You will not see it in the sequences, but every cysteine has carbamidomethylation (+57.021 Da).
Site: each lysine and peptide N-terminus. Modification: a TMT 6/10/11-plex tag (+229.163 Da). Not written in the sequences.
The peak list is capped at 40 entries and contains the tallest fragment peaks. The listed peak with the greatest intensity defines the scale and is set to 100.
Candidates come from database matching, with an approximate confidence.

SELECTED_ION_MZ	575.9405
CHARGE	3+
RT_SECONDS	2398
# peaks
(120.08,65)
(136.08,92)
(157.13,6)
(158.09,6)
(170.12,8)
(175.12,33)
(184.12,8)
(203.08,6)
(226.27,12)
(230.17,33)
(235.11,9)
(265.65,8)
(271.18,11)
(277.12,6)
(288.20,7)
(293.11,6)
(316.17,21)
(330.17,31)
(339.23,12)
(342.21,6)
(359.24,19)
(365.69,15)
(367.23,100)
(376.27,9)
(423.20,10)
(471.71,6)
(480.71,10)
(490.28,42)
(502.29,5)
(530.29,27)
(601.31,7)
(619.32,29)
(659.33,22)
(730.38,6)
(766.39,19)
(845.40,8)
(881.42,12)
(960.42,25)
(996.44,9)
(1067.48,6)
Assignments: {"175.12": "y1", "288.20": "y2", "359.24": "y3", "490.28": "y4", "619.32": "y5", "766.39": "y6", "881.42": "y7", "996.44": "y8", "1067.48": "y9", "367.23": "b1", "184.12": "b1 2+", "530.29": "b2", "265.65": "b2 2+", "659.33": "b3", "330.17": "b3 2+", "730.38": "b4", "365.69": "b4 2+", "845.40": "b5", "423.20": "b5 2+", "960.42": "b6", "480.71": "b6 2+", "158.09": "y1-NH3", "271.18": "y2-NH3", "342.21": "y3-NH3", "601.31": "y5-H2O", "471.71": "b6-H2O 2+", "339.23": "a1", "502.29": "a2", "203.08": "int MA", "277.12": "int FE", "293.11": "int YE", "120.08": "Imm-F", "136.08": "Imm-Y", "230.17": "intact tag"}
Best hit: HYEADDFEMAIR
How sure: 99%
Mods: only the fixed ones | Matched intensity: 92% | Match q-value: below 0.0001 | Order taken from the database: none

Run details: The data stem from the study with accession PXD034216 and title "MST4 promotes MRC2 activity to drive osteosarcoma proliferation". Sample species: Homo sapiens. Recorded for this sample: strain: SaOS-2; material: osteosarcoma cells; tmt mix: MST4 overexpression and empty vector control, three replicates each. For digestion, trypsin was used. Fragmentation: HCD; instrument: Orbitrap Fusion.